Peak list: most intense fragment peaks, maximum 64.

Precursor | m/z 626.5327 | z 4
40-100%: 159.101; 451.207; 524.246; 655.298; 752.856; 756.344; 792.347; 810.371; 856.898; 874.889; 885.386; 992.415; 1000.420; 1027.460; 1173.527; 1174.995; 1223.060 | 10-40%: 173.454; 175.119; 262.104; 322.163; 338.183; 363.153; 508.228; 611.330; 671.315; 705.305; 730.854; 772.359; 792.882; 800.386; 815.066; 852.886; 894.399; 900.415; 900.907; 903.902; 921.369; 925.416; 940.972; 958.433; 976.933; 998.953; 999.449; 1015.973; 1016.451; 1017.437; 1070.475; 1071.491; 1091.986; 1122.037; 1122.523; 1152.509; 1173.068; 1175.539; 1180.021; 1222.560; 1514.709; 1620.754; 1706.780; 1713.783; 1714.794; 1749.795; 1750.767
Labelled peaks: 175.119 = y1+ +R; 338.183 = y2+ +Y; 524.246 = y4+ +GE; 671.315 = y5+ +F; 772.359 = y6+ +T; 159.101 = z1+ +R; 322.163 = z2+ +Y; 451.207 = z3+ +E; 508.228 = z4+ +G; 655.298 = z5+ +F; 756.344 = z6+ +T; 885.386 = z7+ +E; 1000.420 = z8+ +D; 856.898 = z14++; 900.415 = z15++ +S; 1071.491 = z18++ +QVD; 262.104 = c2+ +ED; 363.153 = c3+ +T; 705.305 = c6+ +QVD; 792.347 = c7+ +S; 921.369 = c8+ +E; 992.415 = c9+ +A; 752.856 = c13++; 810.371 = c14++ +D; 874.889 = c15++ +E; 925.416 = c16++ +T; 998.953 = c17++ +F; 1027.460 = c18++ +G; 1091.986 = c19++ +E; 1173.527 = c20++ +Y; 1713.783 = z14+H+; 999.449 = c17++ isotope; 1714.794 = z14+H+ isotope
ID: EDTQVDSEARPMKDETFGEYR
Conf.: 99%
Also possible: -
Calculated mass: 2502.0969 Da
Error: +1.9 ppm
Matched intensity: 68%
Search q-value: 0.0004
Organism: Mus musculus

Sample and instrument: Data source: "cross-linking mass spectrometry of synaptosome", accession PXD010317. The sample was obtained from Mus musculus. Digested with trypsin. Spectra from LTQ Orbitrap Elite, fragmentation method ETD.